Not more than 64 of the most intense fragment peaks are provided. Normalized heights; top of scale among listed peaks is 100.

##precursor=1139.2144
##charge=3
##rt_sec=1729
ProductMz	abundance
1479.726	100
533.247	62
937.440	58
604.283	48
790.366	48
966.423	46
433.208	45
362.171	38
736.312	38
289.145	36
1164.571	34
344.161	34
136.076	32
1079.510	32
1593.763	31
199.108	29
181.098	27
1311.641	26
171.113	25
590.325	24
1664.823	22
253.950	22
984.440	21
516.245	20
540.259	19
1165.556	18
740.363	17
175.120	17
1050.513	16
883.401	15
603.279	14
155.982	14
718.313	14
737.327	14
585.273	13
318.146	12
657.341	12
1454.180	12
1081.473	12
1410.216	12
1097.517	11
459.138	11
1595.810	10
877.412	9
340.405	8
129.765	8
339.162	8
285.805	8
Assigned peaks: 175.120 -> y(1) +R | 533.247 -> y(4) +GWD | 604.283 -> y(5) +A | 790.366 -> y(6) +W | 937.440 -> y(7) +F | 1050.513 -> y(8) +L | 1164.571 -> y(9) +N | 1311.641 -> y(10) +F | 1479.726 -> y(12) +PA | 740.363 -> y(12)^2+ | 1593.763 -> y(13) +N | 1664.823 -> y(14) +A | 199.108 -> b(2) +[Delta:H(2)C(2)]-AT | 362.171 -> b(3) +Y | 433.208 -> b(4) +A | 736.312 -> b(7) +TSD | 883.401 -> b(8) +F | 984.440 -> b(9) +T | 1097.517 -> b(10) +L | 181.098 -> b(2)-18 | 344.161 -> b(3)-18 | 516.245 -> b(5)-18 | 603.279 -> b(6)-18 | 718.313 -> b(7)-18 | 966.423 -> b(9)-18 | 1079.510 -> b(10)-18 | 171.113 -> a(2) | 136.076 -> imm Y
Proposed sequence: [Delta:H(2)C(2)]-ATYATSDFTLLELNNAANPAFNLFWAGWDR
Probability correct: 0.90
Precursor error: -2.8 ppm
Explained intensity: 77%
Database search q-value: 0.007
Protein: Protease 1 (P15636)
Position in protein: 312-341
Residues whose order the peaks leave open: A1-T2, T5-D7, L11-A16, P19-A20, G27-D29

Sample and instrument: Sample source (organism): Homo sapiens. A new disease with severe neurological deficits and progeria symptoms is caused by IVNS1ABP mutation. Isogenic iPSC lines from patient fibroblasts were differentiated into neural progenitor cells, and IVNS1ABP was immunoprecipitated to identify protein interactors of wild type and mutant IVNS1ABP. The sample: material: iPSC-derived neural progenitor cells; extract: IVNS1ABP antibody co-immunoprecipitation. Protease used: trypsin. Recorded with HCD fragmentation (instrument: LTQ Orbitrap Elite).